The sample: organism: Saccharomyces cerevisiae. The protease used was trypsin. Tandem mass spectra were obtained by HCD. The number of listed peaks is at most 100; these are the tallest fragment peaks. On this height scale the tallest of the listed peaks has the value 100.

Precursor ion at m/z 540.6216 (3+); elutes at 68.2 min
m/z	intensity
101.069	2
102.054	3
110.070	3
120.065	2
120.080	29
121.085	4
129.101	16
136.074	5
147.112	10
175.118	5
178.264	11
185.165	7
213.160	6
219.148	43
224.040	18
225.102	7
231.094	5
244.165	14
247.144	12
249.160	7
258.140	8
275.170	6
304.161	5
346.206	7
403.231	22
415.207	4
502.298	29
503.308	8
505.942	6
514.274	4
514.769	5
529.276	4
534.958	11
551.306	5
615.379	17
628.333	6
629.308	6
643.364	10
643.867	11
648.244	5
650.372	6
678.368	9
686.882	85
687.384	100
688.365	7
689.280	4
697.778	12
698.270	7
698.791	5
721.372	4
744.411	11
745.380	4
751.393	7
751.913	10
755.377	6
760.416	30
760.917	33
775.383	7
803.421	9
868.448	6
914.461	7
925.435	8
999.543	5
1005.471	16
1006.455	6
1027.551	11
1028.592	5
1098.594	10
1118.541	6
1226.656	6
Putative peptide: KSVTETETEIVVER
ID confidence: very strong, 99%
Close rivals: -
Molecular formula: C68H118N18O27; Calculated monoisotopic mass: 1618.8414 Da; Precursor error: +1.0 ppm; Share of listed intensity explained: 16%; Cleavages seen: 7 of 13; Observed mass: 1618.843 Da; Residues whose order the peaks leave open: K1-E7
Assignments:
y4: 502.298
y3: 403.231
y5: 615.379
b9: 1005.471
y6: 744.411
b7: 775.383
b6-NH3: 629.308
b6-H2O: 628.333
b10: 1118.541
y1: 175.118
y2: 304.161
y9-H2O^2: 529.276
imm. E: 102.054